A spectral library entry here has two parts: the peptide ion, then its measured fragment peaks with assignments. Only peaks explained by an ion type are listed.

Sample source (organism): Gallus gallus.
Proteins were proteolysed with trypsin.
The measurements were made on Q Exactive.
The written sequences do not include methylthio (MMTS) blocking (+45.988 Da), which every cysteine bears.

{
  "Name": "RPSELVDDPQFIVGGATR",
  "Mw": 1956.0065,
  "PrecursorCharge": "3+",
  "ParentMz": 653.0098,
  "mz": [120.081, 175.120, 226.119, 404.225, 456.725, 461.247, 505.253, 560.316, 569.283, 583.322, 642.814, 673.399, 682.389, 797.415, 820.467, 894.429, 912.442, 1009.500, 1137.553, 1284.620],
  "height": [565, 114, 323, 103, 71, 653, 112, 794, 108, 138, 104, 434, 136, 241, 462, 94, 999, 77, 348, 119],
  "ann": ["imm(F)", "y1", "internal-PQ", "y4", "b8²⁺", "y5", "b9²⁺", "y6", "b10²⁺", "b5", "b11²⁺", "y7", "b6", "b7", "y8", "b8-H2O", "b8", "b9", "b10", "b11"]
}
Match probability: 0.99

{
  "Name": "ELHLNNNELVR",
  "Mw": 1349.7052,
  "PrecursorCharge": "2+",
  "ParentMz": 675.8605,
  "mz": [110.072, 158.091, 175.119, 223.155, 251.149, 362.185, 380.193, 546.286, 554.796, 666.855, 744.402, 841.412, 858.442, 971.526, 1108.583],
  "height": [999, 145, 324, 167, 226, 307, 468, 173, 662, 216, 241, 112, 850, 755, 118],
  "ann": ["imm(H)", "y1-NH3", "y1", "internal-LH-CO", "internal-LH", "b3-H2O", "b3", "y9-NH3²⁺", "y9²⁺", "precursor-H2O²⁺", "y6", "y7-NH3", "y7", "y8", "y9"]
}
Match probability: 0.99

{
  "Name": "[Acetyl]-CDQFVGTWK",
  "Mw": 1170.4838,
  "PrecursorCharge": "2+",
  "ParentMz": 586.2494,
  "mz": [120.081, 147.113, 159.090, 164.020, 192.015, 307.042, 333.192, 473.253, 491.265, 590.331, 737.399, 848.431],
  "height": [940, 568, 664, 664, 456, 430, 646, 254, 999, 716, 596, 236],
  "ann": ["imm(F)", "y1", "imm(W)", "a1", "b1", "b2", "y2", "y4-H2O", "y4", "y5", "y6", "y7-NH3"]
}
Match probability: 0.99

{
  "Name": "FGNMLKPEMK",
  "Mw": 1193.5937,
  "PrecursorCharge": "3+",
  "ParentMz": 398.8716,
  "mz": [104.053, 120.081, 129.102, 130.085, 147.113, 172.074, 177.102, 205.097, 278.153, 303.113, 319.140, 389.186, 486.238, 504.249, 614.333, 632.344, 745.428],
  "height": [108, 999, 348, 111, 126, 134, 38, 35, 133, 59, 66, 30, 30, 205, 19, 65, 46],
  "ann": ["imm(M)", "imm(F)", "y1-H2O", "y1-NH3", "y1", "internal-GN", "a2", "b2", "y2", "internal-GNM", "b3", "y3-H2O", "y4-H2O", "y4", "y5-H2O", "y5", "y6"]
}
Match probability: 0.99

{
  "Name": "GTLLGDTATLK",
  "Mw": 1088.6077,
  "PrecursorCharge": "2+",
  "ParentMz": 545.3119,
  "mz": [147.113, 254.150, 260.197, 361.244, 533.330, 705.378, 818.464],
  "height": [398, 764, 170, 158, 201, 999, 531],
  "ann": ["y1", "b3-H2O", "y2", "y3", "y5", "y7", "y8"]
}
Match probability: 0.99

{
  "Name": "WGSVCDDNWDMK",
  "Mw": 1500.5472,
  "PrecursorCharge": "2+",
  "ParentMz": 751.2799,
  "mz": [104.054, 147.114, 159.094, 244.111, 278.153, 313.128, 331.139, 393.177, 579.265, 693.303, 808.328, 923.355, 1072.362, 1171.421, 1258.449, 1315.474],
  "height": [53, 141, 999, 216, 203, 142, 197, 139, 102, 117, 110, 112, 349, 92, 110, 194],
  "ann": ["imm(M)", "y1", "imm(W)", "b2", "y2", "b3-H2O", "b3", "y3", "y4", "y5", "y6", "y7", "y8", "y9", "y10", "y11"]
}
Match probability: 0.99